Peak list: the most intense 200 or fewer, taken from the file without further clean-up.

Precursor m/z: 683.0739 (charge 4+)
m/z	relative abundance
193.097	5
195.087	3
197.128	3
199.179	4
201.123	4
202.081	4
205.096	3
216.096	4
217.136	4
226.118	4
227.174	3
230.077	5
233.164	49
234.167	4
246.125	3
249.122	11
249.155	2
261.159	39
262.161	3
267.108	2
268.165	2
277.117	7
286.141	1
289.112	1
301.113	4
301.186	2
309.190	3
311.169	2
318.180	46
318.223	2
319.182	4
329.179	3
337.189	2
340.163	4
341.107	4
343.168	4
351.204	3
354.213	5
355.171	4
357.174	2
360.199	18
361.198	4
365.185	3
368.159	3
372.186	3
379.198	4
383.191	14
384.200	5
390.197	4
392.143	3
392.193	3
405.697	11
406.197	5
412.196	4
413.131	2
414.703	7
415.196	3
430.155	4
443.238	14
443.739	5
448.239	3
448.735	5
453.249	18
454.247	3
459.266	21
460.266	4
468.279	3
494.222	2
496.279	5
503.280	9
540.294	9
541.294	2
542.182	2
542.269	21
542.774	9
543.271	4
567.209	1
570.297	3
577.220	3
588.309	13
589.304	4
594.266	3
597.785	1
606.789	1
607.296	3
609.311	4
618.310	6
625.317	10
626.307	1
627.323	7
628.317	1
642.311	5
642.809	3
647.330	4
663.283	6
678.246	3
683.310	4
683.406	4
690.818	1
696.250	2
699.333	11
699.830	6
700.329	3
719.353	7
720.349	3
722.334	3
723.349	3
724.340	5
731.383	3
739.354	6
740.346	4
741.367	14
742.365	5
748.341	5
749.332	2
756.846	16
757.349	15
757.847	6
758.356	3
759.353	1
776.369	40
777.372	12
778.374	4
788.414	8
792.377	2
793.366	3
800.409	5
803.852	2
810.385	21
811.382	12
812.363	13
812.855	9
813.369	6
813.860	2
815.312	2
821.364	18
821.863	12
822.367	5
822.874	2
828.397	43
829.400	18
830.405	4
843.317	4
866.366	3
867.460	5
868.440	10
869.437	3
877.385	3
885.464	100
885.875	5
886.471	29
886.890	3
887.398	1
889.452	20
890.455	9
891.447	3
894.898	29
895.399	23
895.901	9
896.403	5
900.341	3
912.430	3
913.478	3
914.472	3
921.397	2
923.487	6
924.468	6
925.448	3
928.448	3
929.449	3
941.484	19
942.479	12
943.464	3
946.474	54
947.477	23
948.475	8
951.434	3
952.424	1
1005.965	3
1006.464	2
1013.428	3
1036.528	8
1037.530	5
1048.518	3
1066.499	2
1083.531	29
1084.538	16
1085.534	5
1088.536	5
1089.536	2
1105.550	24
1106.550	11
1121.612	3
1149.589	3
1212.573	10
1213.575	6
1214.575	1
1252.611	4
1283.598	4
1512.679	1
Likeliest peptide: KGPAWSNSLFEDNAEHGLGMEVGQR
Chance of being right: 99%
Modified residues: none
Chemical formula: C117H177N35O39S
Calculated monoisotopic mass: 2728.2664 Da
Explained intensity: 58%
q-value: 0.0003
Observed mass: 2728.266 Da
Order not shown by the fragments: K1-A4, G23-R25
What each peak is: 946.474: y9; 233.164: int LF-CO; 828.397: b8; 776.369: y7; 261.159: int LF; 1083.531: y10; 894.898: y16(2+); 947.477: y9+i; 895.399: y16(2+)+i; 810.385: b8-H2O; 542.269: y10(2+); 459.266: y4; 889.452: y8; 941.484: b9; 360.199: y3; 821.364: y15(2+); 829.400: b8+i; 756.846: y14(2+); 1084.538: y10+i; 757.349: y14(2+)+i; 741.367: b7; 588.309: y5; 812.363: y15-H2O(2+); 777.372: y7+i; 811.382: b8-H2O+i; 942.479: b9+i; 821.863: y15(2+)+i; 249.122: int FE-CO; 699.333: y13(2+); 405.697: b8-H2O(2+); 1212.573: y11; 542.774: y10(2+)+i; 895.901: y16(2+)+2i; 890.455: y8+i; 540.294: b5; 948.475: y9+2i; 277.117: int FE; 627.323: b6; 719.353: y6; 414.703: b8(2+); 1213.575: y11+i; 757.847: y14(2+)+2i; 699.830: y13(2+)+i; 642.311: y12(2+); 822.367: y15(2+)+2i; 354.213: b4; 1085.534: y10+2i; 742.365: b7+i; 406.197: b8-H2O(2+)+i; 230.077: int DN; 724.340: b7-NH3; 896.403: y16(2+)+3i; 430.155: int EDNA; 830.405: b8+2i; 778.374: y7+2i; 234.167: int LF-CO+i; 226.118: int GPA; 343.168: y3-NH3; 543.271: y10(2+)+2i; 1283.598: y12; 301.113: int DNA; 202.081: int SN; 201.123: int SL; 460.266: y4+i; 412.196: int GPAW; 195.087: int HG; 262.161: int LF+i; 951.434: y17(2+); 1005.965: b19(2+); 700.329: y13(2+)+2i; 392.143: int FED; 723.349: b7-H2O; 642.809: y12(2+)+i; 570.297: y5-H2O; 1066.499: y10-NH3; 1006.464: b19(2+)+i; 541.294: b5+i; 337.189: b4-NH3; 822.874: y15(2+)+3i; 267.108: int EH; 597.785: y11-H2O(2+); 606.789: y11(2+); 690.818: y13-NH3(2+); 286.141: y5-NH3(2+); 1512.679: y14; 289.112: int SNS; 1214.575: y11+2i

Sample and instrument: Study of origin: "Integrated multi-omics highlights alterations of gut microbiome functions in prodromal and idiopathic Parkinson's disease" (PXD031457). Experimental condition: organism: human gut metagenome; material: feces. Peptides were produced with trypsin as the protease. Source instrument: Q Exactive HF.